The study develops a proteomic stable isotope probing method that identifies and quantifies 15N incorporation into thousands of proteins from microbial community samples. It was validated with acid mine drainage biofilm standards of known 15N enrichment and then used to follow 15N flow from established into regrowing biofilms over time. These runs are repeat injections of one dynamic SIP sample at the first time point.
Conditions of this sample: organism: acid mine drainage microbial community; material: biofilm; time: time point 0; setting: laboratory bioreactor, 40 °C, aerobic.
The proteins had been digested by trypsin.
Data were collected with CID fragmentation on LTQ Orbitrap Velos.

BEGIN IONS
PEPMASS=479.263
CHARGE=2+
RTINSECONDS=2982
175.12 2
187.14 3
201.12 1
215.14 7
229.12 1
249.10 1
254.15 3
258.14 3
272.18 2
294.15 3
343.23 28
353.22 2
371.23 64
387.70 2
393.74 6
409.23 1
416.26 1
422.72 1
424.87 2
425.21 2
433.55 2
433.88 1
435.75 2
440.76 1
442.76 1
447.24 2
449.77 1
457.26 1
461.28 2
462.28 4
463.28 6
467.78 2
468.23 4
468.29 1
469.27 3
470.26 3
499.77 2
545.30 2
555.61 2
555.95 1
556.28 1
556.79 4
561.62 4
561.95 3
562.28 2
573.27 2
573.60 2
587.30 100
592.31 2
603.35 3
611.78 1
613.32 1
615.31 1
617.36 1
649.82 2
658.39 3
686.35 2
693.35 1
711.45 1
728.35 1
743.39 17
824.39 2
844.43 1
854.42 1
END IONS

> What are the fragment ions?
| m/z | ion |
|---|---|
| 175.12 | y1+ |
| 587.30 | y5+ |
| 294.15 | y5++ |
| 743.39 | y7+ |
| 844.43 | y8+ |
| 422.72 | y8++ |
| 215.14 | b2+ |
| 371.23 | b4+ |
| 686.35 | b7+ |
| 254.15 | b3-H2O+ |
| 353.22 | b4-H2O+ |
| 187.14 | a2+ |
| 343.23 | a4+ |
| 258.14 | internal-TGV |

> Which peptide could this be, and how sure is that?
ITGVPMSPR (prob. 99%)

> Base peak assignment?
m/z 587.30 is labelled y5+, which refers to the last 5 residues (PMSPR), charge 1+.

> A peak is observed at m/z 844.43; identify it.
m/z 844.43 = y8+; the last 8 residues (TGVPMSPR), charge 1+.

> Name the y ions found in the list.
y1, y5, y7 and y8.